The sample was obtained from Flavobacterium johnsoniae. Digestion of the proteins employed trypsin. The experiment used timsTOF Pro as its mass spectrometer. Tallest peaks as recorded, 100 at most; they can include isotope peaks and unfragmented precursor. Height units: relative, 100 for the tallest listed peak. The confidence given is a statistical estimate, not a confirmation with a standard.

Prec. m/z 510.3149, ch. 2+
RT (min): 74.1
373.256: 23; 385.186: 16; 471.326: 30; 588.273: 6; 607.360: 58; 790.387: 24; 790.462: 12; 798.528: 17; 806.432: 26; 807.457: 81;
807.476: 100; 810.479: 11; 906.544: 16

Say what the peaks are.
373.26 -> y3 | 607.36 -> y5 | 807.48 -> y7 | 906.54 -> y8

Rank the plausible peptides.
IVSLFSVVR
ID confidence: 99%